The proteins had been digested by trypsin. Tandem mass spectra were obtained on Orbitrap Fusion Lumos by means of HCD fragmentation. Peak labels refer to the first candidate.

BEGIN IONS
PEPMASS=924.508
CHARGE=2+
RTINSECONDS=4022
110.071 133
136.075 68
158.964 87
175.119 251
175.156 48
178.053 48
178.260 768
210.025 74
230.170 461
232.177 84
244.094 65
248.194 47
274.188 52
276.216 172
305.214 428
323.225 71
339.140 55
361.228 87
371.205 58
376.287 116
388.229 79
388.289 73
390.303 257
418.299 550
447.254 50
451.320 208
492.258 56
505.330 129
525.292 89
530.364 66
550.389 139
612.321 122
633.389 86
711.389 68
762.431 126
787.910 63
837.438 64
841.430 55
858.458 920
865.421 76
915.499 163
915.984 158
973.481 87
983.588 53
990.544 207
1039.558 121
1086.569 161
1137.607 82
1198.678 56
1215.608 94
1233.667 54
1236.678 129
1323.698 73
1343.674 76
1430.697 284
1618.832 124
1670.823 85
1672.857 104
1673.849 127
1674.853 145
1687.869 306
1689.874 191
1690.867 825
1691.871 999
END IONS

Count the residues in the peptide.
A total of 13 residues.

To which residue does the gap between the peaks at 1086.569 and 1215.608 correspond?
The two peaks differ by 129.039; this matches glutamate (E), residue mass 129.043.

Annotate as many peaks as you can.
110.071 -> immonium H, 175.119 -> y1, 274.188 -> y2, 305.214 -> cleaved tag, 339.140 -> int. SHN, 371.205 -> y3-17, 388.229 -> y3, 390.303 -> a1, 418.299 -> b1, 505.330 -> b2, 525.292 -> y4, 612.321 -> y5, 633.389 -> b3, 711.389 -> y6, 762.431 -> b4, 787.910 -> b11(2+), 837.438 -> b12(2+), 841.430 -> y7-17, 858.458 -> y7, 915.499 -> precursor-18(2+), 915.984 -> precursor-17(2+), 973.481 -> y8, 990.544 -> b6, 1086.569 -> y9, 1137.607 -> b7, 1215.608 -> y10, 1236.678 -> b8, 1323.698 -> b9, 1343.674 -> y11, 1430.697 -> y12

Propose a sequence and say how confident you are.
[+304.2071]-LSQELDFVSHNVR, probability 0.90

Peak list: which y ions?
y1, y2, y3, y4, y5, y6, y7, y8, y9, y10, y11 and y12.

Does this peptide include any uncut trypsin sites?
No, none.

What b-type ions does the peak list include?
b1, b2, b3, b4, b6, b7, b8, b9, b11 and b12.

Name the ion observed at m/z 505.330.
m/z 505.330 is b2: the first 2 residues (LS), charge 1+.